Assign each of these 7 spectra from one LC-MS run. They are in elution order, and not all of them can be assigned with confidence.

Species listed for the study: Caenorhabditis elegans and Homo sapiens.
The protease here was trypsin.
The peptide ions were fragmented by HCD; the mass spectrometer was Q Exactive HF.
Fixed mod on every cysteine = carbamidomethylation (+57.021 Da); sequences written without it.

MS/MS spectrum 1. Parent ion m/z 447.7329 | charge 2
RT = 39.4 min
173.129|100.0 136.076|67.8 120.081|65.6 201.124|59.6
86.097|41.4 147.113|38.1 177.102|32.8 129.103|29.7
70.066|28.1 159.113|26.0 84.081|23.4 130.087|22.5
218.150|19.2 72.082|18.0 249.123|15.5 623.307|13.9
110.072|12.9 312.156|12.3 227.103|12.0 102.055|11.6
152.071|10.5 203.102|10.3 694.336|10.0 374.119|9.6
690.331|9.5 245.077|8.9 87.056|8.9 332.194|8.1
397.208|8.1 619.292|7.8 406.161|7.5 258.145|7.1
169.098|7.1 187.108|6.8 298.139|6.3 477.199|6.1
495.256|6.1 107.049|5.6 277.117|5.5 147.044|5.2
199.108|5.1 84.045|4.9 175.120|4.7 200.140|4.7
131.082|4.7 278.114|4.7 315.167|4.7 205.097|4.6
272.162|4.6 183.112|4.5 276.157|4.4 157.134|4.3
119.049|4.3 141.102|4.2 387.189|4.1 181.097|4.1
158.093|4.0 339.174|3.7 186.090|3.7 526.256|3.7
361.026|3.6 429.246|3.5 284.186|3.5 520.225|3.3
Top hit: no confident match

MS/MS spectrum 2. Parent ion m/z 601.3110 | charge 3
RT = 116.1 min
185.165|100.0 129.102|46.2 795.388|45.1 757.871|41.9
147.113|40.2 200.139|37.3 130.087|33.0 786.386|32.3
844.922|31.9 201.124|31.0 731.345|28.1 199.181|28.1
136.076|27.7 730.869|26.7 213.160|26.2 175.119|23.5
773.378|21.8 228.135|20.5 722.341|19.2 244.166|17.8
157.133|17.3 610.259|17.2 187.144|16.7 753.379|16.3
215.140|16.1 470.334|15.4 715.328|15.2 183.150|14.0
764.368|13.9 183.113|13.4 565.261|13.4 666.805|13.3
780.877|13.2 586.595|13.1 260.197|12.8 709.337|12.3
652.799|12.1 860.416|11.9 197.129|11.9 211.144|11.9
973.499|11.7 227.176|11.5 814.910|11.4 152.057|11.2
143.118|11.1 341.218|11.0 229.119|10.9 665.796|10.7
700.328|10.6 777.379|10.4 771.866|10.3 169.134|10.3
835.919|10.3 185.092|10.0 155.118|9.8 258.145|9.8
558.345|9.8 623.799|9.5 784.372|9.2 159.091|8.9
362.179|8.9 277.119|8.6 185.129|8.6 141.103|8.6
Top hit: LVETLCAEHQIPLIK with a calcium ion in place of two protons (+37.947 Da) (unlocalised)
Est. probability: 0.90
Labelled peaks: 185.165: a2, 129.102: y1-H2O, 795.388: y13++, 147.113: y1, 130.087: y1-NH3, 786.386: y13-H2O++, 844.922: y14++, 730.869: y12++, 213.160: b2, 610.259: b10++, 187.144: y3++, 470.334: y4, 715.328: b12++, 666.805: b11++, 260.197: y2, 771.866: b13++, 835.919: y14-H2O++, 623.799: y10++

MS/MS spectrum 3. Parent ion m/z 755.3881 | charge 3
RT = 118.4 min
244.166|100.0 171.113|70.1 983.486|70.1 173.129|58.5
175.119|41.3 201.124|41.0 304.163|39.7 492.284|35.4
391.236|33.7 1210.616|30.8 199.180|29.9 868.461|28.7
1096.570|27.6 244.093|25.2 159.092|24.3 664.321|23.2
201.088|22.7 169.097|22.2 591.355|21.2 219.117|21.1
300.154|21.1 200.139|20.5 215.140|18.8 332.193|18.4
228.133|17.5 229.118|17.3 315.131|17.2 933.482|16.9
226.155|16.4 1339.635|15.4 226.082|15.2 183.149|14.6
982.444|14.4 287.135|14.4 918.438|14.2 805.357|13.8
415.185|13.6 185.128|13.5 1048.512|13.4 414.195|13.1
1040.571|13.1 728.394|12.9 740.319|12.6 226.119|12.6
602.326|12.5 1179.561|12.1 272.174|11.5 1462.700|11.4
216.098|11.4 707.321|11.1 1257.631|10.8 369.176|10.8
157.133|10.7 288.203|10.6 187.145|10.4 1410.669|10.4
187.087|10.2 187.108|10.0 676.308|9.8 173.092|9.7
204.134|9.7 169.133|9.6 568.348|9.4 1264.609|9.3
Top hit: LLNESRDVLSEWLDHNHGK selected as M+2
Est. probability: 0.40
Labelled peaks: 199.180: a2, 159.092: W immonium, 1040.571: b9, 707.321: y6, 187.108: y2-NH3, 204.134: y2

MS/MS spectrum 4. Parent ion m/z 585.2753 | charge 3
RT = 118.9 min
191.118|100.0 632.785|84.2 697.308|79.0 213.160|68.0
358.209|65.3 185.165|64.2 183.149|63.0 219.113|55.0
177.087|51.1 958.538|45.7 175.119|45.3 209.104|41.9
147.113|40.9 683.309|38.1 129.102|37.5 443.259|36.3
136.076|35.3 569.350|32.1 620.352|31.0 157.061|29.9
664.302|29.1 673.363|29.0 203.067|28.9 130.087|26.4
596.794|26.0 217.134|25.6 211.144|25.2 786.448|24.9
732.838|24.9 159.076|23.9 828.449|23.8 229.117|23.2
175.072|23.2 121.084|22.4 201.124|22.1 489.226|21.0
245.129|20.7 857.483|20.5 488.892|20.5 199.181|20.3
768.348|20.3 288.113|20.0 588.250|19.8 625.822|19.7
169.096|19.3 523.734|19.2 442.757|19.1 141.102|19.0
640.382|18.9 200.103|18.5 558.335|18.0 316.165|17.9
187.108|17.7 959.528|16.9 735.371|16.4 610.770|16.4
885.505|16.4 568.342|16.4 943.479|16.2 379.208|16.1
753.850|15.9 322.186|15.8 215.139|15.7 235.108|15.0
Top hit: AFAHLITTGAQDELASA and a calcium ion in place of two protons (+37.947 Da), position not fixed by the fragments
Est. probability: 0.40
Labelled peaks: 191.118: a2, 632.785: b12++, 697.308: b13++, 219.113: b2, 177.087: y2, 732.838: y14++, 159.076: y2-H2O, 489.226: y14+++ iso1, 488.892: y14+++, 768.348: y15++, 753.850: b14++, 322.186: internal AHL

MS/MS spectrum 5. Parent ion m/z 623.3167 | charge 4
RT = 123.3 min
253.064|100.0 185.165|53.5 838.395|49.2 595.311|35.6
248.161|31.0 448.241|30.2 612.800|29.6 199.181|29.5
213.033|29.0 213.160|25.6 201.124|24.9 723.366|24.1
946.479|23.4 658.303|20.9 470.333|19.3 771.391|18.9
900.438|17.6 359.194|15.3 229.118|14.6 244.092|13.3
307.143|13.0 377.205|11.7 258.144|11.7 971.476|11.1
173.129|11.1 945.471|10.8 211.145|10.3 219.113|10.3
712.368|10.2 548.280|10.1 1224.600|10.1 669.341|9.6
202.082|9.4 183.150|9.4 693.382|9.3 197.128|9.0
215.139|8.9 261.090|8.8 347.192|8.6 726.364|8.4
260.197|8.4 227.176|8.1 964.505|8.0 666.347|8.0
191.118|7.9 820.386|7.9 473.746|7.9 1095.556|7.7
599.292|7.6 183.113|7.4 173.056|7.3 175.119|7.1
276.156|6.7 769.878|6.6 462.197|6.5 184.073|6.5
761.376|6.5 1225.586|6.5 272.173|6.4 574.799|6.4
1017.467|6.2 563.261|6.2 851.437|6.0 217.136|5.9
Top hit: VLEHKEDLMEINSLDGAFAETK selected as M+1
Est. probability: 0.90
Modified residues: none | Intensity explained: 55% | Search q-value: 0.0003
Labelled peaks: 185.165: a2, 838.395: y8, 595.311: y5, 248.161: y2, 448.241: y4, 612.800: b10++, 213.160: b2, 201.124: internal SL, 723.366: y7, 359.194: y3-H2O, 229.118: internal DL, 244.092: internal DGA, 377.205: y3, 258.144: internal KE, 173.129: internal SL-CO, 219.113: internal AF, 548.280: b9++, 1224.600: b10, 669.341: b11++, 202.082: internal NS, 261.090: internal ME, 726.364: b12++, 964.505: b8, 666.347: y6, 191.118: internal AF-CO, 820.386: y8-H2O, 473.746: b8-H2O++, 1095.556: b9, 183.113: internal SL-H2O, 173.056: internal DG, 769.878: b13++, 184.073: internal NS-H2O, 761.376: b13-NH3++, 851.437: b7

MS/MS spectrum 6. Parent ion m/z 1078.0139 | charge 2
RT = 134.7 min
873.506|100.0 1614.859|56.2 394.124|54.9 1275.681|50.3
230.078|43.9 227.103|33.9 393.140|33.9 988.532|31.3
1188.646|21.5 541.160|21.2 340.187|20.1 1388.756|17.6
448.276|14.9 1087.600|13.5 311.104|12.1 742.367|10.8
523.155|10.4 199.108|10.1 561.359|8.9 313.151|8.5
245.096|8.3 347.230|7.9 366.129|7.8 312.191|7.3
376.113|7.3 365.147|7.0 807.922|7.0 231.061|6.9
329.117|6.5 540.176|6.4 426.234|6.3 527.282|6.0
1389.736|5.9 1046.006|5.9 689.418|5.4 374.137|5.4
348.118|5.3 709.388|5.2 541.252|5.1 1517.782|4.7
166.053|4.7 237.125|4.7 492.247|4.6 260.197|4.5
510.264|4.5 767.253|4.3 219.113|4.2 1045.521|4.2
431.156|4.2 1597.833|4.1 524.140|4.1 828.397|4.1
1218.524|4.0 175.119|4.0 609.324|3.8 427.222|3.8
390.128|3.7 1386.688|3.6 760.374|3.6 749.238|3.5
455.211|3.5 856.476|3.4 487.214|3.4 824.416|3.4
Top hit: DN(deam)YM(ox)PEISTVDPSQLTSIK
Est. probability: 0.95
Modified residues: deamidation on N2 and oxidation on M4 | Intensity explained: 72% | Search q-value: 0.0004
Labelled peaks: 873.506: y8, 1614.859: y15, 394.124: b3, 1275.681: y12, 227.103: internal PE, 988.532: y9, 1188.646: y11, 541.160: b4, 340.187: internal PEI, 1388.756: y13, 448.276: y4, 1087.600: y10, 311.104: internal YM(ox), 523.155: b4-H2O, 199.108: internal PE-CO, 561.359: y5, 313.151: internal PSQ, 245.096: internal M(ox)P, 347.230: y3, 366.129: a3, 376.113: b3-H2O, 231.061: b2, 426.234: internal PSQL, 527.282: internal PSQLT, 1046.006: precursor-CH4SO++, 689.418: y6, 374.137: internal M(ox)PE, 260.197: y2, 767.253: b6, 1597.833: y15-NH3, 524.140: b4-NH3, 749.238: b6-H2O, 856.476: y8-NH3

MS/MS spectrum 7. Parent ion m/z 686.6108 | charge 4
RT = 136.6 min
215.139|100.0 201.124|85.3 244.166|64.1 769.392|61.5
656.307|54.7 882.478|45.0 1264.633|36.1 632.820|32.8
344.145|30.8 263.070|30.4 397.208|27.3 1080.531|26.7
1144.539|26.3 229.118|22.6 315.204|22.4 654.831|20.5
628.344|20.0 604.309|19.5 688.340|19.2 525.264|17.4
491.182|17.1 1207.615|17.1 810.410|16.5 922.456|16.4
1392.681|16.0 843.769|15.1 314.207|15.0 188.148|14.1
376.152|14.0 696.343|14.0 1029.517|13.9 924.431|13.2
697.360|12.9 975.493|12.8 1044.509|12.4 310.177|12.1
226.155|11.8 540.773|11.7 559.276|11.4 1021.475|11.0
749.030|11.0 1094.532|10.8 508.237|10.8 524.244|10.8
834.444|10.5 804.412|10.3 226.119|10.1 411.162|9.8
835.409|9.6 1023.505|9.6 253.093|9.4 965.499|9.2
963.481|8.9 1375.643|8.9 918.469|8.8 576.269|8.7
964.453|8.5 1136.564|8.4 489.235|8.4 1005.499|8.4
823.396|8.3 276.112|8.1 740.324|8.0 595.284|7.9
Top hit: TLVAIGTHDLDTIQGPFEYRAEAPK selected as M+1
Est. probability: 0.98
Modified residues: none | Intensity explained: 39% | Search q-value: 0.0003
Labelled peaks: 215.139: b2, 244.166: y2, 1264.633: y11, 632.820: y11++, 344.145: internal DLD, 315.204: y3, 604.309: y10++, 688.340: y12-NH3++, 1207.615: y10, 810.410: y22+++, 1392.681: y12, 314.207: b3, 696.343: y18+++, 975.493: y17++, 226.155: y2-H2O, 749.030: y20+++, 1094.532: y19++, 834.444: y7, 411.162: internal GTHD, 963.481: y8, 1375.643: y12-NH3